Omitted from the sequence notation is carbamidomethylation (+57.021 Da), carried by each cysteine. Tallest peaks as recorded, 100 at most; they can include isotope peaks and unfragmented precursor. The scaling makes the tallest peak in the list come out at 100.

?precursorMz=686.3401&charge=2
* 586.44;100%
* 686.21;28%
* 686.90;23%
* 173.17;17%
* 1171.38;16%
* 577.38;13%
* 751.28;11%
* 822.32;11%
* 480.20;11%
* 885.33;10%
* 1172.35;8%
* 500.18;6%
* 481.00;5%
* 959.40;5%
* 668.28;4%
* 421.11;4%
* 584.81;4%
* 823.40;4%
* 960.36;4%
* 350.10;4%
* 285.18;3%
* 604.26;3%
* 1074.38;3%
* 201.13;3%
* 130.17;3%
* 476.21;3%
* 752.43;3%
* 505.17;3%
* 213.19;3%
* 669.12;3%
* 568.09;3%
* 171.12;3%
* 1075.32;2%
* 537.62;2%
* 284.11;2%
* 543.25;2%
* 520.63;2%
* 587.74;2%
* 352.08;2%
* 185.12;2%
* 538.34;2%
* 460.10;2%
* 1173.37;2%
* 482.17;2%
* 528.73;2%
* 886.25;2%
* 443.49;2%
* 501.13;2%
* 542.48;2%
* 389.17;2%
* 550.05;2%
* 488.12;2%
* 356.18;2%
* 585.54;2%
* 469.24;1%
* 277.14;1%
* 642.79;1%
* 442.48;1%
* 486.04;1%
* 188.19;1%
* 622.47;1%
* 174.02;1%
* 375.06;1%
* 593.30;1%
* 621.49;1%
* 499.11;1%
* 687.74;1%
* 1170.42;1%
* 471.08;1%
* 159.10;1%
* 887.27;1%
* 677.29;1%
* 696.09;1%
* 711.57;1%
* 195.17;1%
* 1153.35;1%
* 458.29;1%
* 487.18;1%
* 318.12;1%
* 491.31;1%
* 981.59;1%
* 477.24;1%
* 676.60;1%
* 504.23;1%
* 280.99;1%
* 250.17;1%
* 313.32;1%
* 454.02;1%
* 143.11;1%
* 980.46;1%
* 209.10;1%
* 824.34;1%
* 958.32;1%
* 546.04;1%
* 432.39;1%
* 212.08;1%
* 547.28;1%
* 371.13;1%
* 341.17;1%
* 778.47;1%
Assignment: SIPDHAFQSFGR[Label:13C(6)15N(4)]
Match probability: 99%
PTMs: a heavy SILAC label on R12 | Elemental formula: C55[13C]6H88N14[15N]4O18 | Monoisotopic mass: 1370.6607 Da | Precursor error: +3.6 ppm | Bonds covered: 7 of 11 | Observed mass: 1370.666 Da
Peaks accounted for: 586.44 y10++, 173.17 a2, 1171.38 y10, 577.38 y10-H2O++, 751.28 y6, 822.32 y7, 480.20 y8++, 1172.35 y10 iso1, 959.40 y8, 823.40 y7 iso1, 960.36 y8 iso1, 604.26 y5, 1074.38 y9, 201.13 b2, 476.21 y4, 752.43 y6 iso1, 1075.32 y9 iso1, 537.62 y9++, 477.24 y4 iso1

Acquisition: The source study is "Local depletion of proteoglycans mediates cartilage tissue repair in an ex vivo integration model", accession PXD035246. Sampled organism(s): Sus scrofa domesticus. Porcine articular cartilage explants were injured (cut) or left uninjured and cultured to study how damaged cartilage surfaces integrate. Newly synthesized proteins were labelled by pulsed SILAC (heavy arginine and lysine for 7 days after a light pre-culture) and the integration tissue was analysed by proteomics. Experimental condition: material: articular cartilage explant; medium: SILAC DMEM with 10% dialyzed FBS, heavy arginine and lysine. Proteins were cut into peptides with trypsin. Note that the data were acquired on Orbitrap Fusion Lumos with HCD fragmentation. Low-resolution MS/MS; allow 0.5 m/z on fragment masses.